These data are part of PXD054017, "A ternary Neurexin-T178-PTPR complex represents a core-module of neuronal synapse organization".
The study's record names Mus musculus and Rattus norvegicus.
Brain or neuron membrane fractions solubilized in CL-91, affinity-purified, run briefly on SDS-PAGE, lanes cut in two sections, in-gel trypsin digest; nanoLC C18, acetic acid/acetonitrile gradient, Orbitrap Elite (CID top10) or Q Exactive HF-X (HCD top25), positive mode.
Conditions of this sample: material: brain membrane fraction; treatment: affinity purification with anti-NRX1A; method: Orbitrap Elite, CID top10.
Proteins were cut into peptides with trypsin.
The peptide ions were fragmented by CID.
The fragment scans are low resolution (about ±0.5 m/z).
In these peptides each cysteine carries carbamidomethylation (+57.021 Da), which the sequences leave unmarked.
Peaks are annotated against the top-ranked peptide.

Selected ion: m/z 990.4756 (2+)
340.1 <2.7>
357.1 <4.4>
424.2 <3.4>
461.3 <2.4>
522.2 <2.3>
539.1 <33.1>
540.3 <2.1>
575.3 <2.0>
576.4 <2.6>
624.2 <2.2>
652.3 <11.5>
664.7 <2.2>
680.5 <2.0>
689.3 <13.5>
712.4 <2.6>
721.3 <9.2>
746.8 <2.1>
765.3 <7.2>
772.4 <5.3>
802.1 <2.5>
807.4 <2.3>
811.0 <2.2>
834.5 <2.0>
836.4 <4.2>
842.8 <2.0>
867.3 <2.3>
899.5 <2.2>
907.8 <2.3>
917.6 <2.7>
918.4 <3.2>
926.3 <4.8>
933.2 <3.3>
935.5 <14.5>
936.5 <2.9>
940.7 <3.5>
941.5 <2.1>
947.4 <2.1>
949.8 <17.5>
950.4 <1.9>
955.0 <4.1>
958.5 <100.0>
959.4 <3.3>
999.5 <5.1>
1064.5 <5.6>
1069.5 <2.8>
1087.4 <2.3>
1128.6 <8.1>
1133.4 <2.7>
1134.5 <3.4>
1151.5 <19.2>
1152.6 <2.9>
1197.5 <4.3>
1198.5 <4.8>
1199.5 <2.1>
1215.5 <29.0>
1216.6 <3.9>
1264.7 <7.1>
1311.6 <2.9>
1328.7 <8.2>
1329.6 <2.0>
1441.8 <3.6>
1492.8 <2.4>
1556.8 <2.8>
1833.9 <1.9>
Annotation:
- 424.2: b4
- 461.3: y4
- 522.2: b5-NH3
- 539.1: b5
- 540.3: b5 iso1
- 575.3: y5
- 624.2: a6
- 652.3: b6
- 689.3: y6
- 721.3: y12(2+)
- 765.3: b7
- 834.5: b8-H2O
- 836.4: y7
- 899.5: y15(2+)
- 999.5: y8
- 1128.6: y9
- 1197.5: y10-H2O
- 1198.5: y10-NH3
- 1199.5: y10-NH3 iso1
- 1215.5: y10
- 1216.6: y10 iso1
- 1311.6: y11-NH3
- 1328.7: y11
- 1329.6: y11 iso1
- 1441.8: y12
- 1556.8: y13
- 1833.9: b16
Assignment: [Gln->pyro-Glu]-QALQDLLSEYM[Oxidation]NNTGRK (confidence 99%)
Modified residues: cyclisation to pyroglutamate on the N-terminus and oxidation on M11
Calculated mass: 1978.9418 Da
Neutral mass: 1978.937 Da